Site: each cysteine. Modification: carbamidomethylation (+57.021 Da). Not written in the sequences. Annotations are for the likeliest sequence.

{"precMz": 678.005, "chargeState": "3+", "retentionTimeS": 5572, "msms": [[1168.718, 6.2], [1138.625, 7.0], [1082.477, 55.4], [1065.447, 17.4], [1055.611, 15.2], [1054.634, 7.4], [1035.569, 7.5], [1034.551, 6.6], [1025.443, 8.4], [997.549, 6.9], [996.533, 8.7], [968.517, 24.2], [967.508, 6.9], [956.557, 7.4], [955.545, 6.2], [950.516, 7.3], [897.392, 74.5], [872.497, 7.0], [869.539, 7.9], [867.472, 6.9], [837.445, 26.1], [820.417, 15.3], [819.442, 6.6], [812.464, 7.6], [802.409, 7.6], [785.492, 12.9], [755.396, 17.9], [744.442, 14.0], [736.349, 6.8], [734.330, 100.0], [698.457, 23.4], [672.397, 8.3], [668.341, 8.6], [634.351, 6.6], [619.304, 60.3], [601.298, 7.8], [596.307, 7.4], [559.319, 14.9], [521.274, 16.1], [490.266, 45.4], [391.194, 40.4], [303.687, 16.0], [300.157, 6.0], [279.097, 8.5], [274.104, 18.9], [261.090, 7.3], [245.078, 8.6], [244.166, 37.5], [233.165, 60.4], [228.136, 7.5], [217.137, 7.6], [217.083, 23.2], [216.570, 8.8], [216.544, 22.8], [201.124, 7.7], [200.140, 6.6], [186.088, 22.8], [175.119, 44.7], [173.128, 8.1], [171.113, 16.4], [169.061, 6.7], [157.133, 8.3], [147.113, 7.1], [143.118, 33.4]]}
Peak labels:
- 175.119: y1
- 391.194: y3
- 490.266: y4
- 619.304: y5
- 734.330: y6
- 897.392: y7
- 1025.443: y8
- 1082.477: y9
- 171.113: b2
- 228.136: b3
- 837.445: b9
- 950.516: b10
- 601.298: y5-18
- 1065.447: y9-17
- 521.274: b6-17
- 634.351: b7-17
- 819.442: b9-18
- 820.417: b9-17
- 143.118: a2
- 200.140: a3
- 186.088: int(GQ)
- 217.083: int(SE)
- 245.078: int(DE)
- 279.097: int(YD)
- 300.157: int(LDA)
Peptide call: GLGPVNLDAIGQYDEVSER
ID confidence: confident, 99%
Mods: none | Formula: C87H138N24O32 | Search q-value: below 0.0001 | Protein match: Chromosome partition protein Smc (smc, A0AAX1K2Y6) | Location: 976-994 | Species: Streptococcus mutans | Order not fixed by the main ion series: G1-L2, P4-A9, S17-E18

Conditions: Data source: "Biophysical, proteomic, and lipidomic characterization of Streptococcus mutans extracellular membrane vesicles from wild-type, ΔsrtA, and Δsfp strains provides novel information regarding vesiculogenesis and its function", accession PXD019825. Sample origin: Streptococcus mutans serotype C. Recorded for this sample: material: cytoplasmic membrane; medium: Terleckyj defined medium; genotype: wild type. Protease for the digest: trypsin. Acquisition instrument: Q Exactive HF.